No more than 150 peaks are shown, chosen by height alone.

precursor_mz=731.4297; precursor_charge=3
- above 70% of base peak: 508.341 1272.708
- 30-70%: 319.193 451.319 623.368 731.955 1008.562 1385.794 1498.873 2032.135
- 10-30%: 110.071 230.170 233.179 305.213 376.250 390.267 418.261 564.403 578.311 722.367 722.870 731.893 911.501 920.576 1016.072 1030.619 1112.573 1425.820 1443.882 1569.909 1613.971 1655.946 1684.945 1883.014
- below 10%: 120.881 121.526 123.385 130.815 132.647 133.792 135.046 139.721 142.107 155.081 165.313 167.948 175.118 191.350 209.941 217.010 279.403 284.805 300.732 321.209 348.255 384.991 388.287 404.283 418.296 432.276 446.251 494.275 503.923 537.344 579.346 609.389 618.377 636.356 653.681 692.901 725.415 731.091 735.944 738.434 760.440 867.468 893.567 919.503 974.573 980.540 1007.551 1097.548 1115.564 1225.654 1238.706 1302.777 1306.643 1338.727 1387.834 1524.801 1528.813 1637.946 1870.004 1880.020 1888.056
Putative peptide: [TMTpro]-ASDK[TMTpro]FDIIADGK[TMTpro] (firm, 99%)
Theoretical neutral mass: 2191.2670 Da; Mass error: +0.1 ppm; Cleavages seen: 9 of 11; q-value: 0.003
Fragment annotation:
- whole tag, 305.213
- a1, 348.255
- b1, 376.250
- y1, 451.319
- y2, 508.341
- b3, 578.311
- b5++, 579.346
- y3, 623.368
- y6, 920.576
- b6, 1272.708
- b7, 1385.794
- b8, 1498.873
- b9, 1569.909
- b10, 1684.945

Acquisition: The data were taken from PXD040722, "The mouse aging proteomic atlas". In terms of species, the sample is from Mus musculus. The sample: strain: C57BL/6J; genotype: wild type; mixed in run: ages 6, 15, 24 and 30 months. Enzyme used for proteolysis: trypsin. For these measurements the instrument was Orbitrap Fusion Lumos.